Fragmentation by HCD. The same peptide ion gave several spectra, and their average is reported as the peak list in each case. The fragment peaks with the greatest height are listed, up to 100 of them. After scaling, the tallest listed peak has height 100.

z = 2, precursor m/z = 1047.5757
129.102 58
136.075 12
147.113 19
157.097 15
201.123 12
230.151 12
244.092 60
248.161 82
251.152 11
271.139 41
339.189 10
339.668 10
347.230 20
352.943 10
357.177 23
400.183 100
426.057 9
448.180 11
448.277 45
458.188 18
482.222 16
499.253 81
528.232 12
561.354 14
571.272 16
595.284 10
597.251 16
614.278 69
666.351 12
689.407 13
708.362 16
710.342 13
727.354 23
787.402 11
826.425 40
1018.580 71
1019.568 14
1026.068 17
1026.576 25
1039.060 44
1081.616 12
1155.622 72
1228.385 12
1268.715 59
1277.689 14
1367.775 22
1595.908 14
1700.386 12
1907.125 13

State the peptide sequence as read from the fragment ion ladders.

The precursor appears at m/z 1047.5757 with charge 2+; its neutral mass is 2093.137 Da.

y series | from C-terminus | start H2O + H+ (19.018):
y1 147.113: +128.095 = K
y2 248.161: +101.048 = T
y3 347.230: +99.069 = V
y4 448.277: +101.047 = T
y5 561.354: +113.077 = L/I
y6 689.407: +128.053 = Q
y 1018.580: +329.173 = a gap (residues unknown)
y 1155.622: +137.042 = H
y 1268.715: +113.093 = L/I
y 1367.775: +99.060 = V
Delta (MH+ - last y): 726.37 = a gap (residues unknown)

b series from the N-terminal end, starting value H+ (1.007):
b 157.097: +156.090 = a gap that may be R, or G + V (this step gives no order)
b 271.139: +114.042 = N
b 400.183: +129.044 = E
b 499.253: +99.070 = V
b 614.278: +115.025 = D
b 727.354: +113.076 = L/I
b 826.425: +99.071 = V

That gives [156.090]NEVDLVLH[329.173]QLTVTK; these steps do not settle the rest. L is written for L/I.

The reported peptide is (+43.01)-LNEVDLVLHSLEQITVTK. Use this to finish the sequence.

156.090 Da is (+43.01)-L, whose residues add up to 156.090.
329.173 Da is SLE, whose residues add up to 329.159.
Its calculated mass is 2093.137 Da, and the precursor gives 2093.137.

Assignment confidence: near certain
Marked peaks: a1+ at 129.102, y1+ at 147.113, b1+ at 157.097, int SL at 201.123, y2-H2O+ at 230.151, int NE at 244.092, y2+ at 248.161, int LH at 251.152, b2+ at 271.139, y3+ at 347.230, b3+ at 400.183, y4+ at 448.277, int NEVD at 458.188, b4-NH3+ at 482.222, b4+ at 499.253, y5+ at 561.354, b5-NH3+ at 597.251, b5+ at 614.278, y6+ at 689.407, b6-NH3+ at 710.342, b6+ at 727.354, b7+ at 826.425, y9+ at 1018.580, y9+ 13C at 1019.568, p-NH3++ at 1039.060, y10+ at 1155.622, y11+ at 1268.715, y12+ at 1367.775, y14+ at 1595.908